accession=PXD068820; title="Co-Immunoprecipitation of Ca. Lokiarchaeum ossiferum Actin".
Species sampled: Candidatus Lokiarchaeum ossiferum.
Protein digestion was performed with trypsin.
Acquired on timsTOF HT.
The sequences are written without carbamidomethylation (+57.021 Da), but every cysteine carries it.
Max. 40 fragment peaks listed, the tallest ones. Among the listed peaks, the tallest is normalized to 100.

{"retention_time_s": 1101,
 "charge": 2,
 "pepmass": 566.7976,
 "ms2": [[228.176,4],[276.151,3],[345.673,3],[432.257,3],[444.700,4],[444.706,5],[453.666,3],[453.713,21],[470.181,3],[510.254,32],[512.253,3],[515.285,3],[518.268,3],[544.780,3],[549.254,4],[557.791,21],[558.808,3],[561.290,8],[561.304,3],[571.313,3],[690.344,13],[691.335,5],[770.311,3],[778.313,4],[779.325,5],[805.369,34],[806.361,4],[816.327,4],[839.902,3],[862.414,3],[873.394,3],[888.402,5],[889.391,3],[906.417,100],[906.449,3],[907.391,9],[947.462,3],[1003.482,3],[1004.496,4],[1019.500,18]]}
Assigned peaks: 345.673 y5++, 432.257 y3+, 444.706 y7-H2O++, 453.713 y7++, 510.254 y8++, 557.791 prec-H2O++, 561.304 y4+, 690.344 y5+, 805.369 y6+, 888.402 y7-H2O+, 889.391 y7-NH3+, 906.417 y7+, 1019.500 y8+
Likeliest peptide: LLTDEEREK, 0.99
Modified residues: none
Elemental formula: C47H81N13O19
Calculated monoisotopic mass: 1131.5772 Da
Bond coverage: 6 of 8
Protein: Uncharacterized protein (NEF87_001361, A0ABY6HR88)
Taxon: Candidatus Lokiarchaeum
Order not fixed by the main ion series: R7-K9